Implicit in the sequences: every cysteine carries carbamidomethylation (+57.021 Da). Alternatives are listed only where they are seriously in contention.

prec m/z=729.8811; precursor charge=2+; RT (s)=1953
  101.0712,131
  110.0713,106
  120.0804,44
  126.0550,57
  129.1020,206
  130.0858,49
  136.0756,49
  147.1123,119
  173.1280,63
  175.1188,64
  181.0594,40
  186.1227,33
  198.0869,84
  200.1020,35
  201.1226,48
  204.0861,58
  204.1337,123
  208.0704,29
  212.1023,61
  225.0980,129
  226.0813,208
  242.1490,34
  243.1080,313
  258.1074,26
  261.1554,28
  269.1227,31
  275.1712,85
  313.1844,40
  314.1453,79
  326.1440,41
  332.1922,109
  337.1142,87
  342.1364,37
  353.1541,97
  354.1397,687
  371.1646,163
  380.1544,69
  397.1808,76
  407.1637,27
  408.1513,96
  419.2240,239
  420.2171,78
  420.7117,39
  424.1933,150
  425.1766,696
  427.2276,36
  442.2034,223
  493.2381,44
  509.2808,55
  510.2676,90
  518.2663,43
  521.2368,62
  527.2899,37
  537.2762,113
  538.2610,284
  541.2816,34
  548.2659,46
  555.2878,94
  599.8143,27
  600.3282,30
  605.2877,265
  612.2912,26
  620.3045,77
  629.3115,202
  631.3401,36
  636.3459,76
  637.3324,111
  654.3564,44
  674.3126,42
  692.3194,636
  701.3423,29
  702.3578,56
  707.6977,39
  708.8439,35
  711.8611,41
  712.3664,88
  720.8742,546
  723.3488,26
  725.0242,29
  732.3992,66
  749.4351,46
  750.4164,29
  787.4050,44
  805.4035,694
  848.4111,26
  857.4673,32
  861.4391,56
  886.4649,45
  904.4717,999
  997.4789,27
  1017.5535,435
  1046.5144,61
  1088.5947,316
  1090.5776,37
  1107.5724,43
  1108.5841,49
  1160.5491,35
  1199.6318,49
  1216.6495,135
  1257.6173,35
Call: QNQAIVISGESGAGK (confidence 99%)
Mods: none
Molecular formula: C60H103N19O23
Theoretical neutral mass: 1457.7474 Da
Precursor error: +0.2 ppm
Share of listed intensity explained: 77%
Bonds covered: 13 of 14
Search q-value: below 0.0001
Observed mass: 1457.748 Da
Residues whose order the peaks leave open: Q1-N2
Fragment ions: {"904.4717": "y10", "425.1766": "b4-NH3", "805.4035": "y9", "354.1397": "b3-NH3", "692.3194": "y8", "720.8742": "precursor-H2O++", "1017.5535": "y11", "1088.5947": "y12", "243.1080": "b2", "538.2610": "b5-NH3", "605.2877": "y7", "419.2240": "y5", "442.2034": "b4", "226.0813": "b2-NH3", "129.1020": "y1-H2O", "371.1646": "b3", "424.1933": "b4-H2O", "1216.6495": "y13", "101.0712": "a1", "225.0980": "b2-H2O", "204.1337": "y2", "147.1123": "y1", "537.2762": "b5-H2O", "637.3324": "b6-NH3", "332.1922": "y4", "353.1541": "b3-H2O", "555.2878": "b5", "275.1712": "y3", "314.1453": "internal NQA", "636.3459": "b6-H2O", "173.1280": "internal IS-CO", "509.2808": "y11++", "1199.6318": "y13-NH3", "130.0858": "y1-NH3", "201.1226": "internal IS", "749.4351": "b7-H2O", "548.2659": "y6", "886.4649": "y10-H2O", "654.3564": "b6", "674.3126": "y8-H2O", "313.1844": "internal QAI", "527.2899": "a5", "427.2276": "internal NQAI", "200.1020": "internal QA", "186.1227": "y2-H2O", "750.4164": "b7-NH3"}

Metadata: Sample organism: Nasonia vitripennis. Proteins were digested with trypsin. MS/MS acquired on Q Exactive HF.